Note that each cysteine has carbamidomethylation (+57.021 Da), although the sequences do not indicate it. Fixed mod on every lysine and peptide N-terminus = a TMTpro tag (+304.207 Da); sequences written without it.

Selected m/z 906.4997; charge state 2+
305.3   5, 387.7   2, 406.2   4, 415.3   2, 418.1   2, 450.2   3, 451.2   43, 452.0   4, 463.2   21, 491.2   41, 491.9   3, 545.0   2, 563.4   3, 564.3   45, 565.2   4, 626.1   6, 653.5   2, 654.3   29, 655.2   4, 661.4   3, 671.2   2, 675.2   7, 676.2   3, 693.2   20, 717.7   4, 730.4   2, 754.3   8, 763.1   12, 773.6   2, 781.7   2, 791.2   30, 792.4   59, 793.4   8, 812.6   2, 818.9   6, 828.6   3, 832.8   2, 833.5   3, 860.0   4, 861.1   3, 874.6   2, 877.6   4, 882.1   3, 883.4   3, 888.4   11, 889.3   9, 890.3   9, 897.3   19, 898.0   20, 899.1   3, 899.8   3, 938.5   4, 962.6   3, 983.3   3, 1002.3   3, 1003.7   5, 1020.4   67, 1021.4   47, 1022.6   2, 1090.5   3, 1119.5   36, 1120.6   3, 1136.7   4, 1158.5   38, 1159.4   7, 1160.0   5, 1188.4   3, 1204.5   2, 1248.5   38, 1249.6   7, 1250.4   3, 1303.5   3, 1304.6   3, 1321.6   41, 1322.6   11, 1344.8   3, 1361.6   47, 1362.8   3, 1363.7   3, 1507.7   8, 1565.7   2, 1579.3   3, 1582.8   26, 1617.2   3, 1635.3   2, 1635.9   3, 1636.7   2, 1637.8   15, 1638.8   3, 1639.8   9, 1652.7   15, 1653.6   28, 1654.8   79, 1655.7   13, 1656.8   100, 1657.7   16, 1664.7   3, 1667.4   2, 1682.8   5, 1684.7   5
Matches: {"WYHNDVELK": 0.99}
Chemical formula: C72[13C]14H128N16[15N]4O22; Theoretical neutral mass: 1810.9863 Da; Precursor error: -0.8 ppm; Intensity explained: 52%; Bond coverage: 7 of 8; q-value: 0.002; Protein: Titin (TTN, Q8WZ42); Organism: Homo sapiens; Observed mass: 1810.985 Da; Residues whose order the peaks leave open: N4-D5
Peaks accounted for: {"y1": 451.2, "a1": 463.2, "b1": 491.2, "y2": 564.3, "y2 isotope": 565.2, "b2": 654.3, "b2 isotope": 655.2, "y8++": 661.4, "y3": 693.2, "b3": 791.2, "y4": 792.4, "y4 isotope": 793.4, "b4-NH3": 888.4, "precursor-H2O++": 897.3, "b5-H2O": 1002.3, "b5": 1020.4, "b6": 1119.5, "b6 isotope": 1120.6, "y7": 1158.5, "y7 isotope": 1159.4, "b7": 1248.5, "b7 isotope": 1249.6, "y8-H2O": 1303.5, "y8": 1321.6, "y8 isotope": 1322.6, "b8": 1361.6, "b8 isotope": 1362.8}

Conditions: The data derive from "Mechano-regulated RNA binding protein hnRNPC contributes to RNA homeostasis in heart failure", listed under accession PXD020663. Organism(s): Homo sapiens. The study asks how extracellular matrix remodelling in heart failure changes the RNA-binding protein hnRNPC, its localisation to the sarcomeric Z-disk, and alternative splicing. The proteomics part uses hnRNPC immunoprecipitation and TMT-labelled quantitative proteomics. Peptides were generated by digestion with trypsin. Fragmentation by CID; spectra measured on Orbitrap Fusion Lumos. The fragment scans are low resolution (about ±0.5 m/z).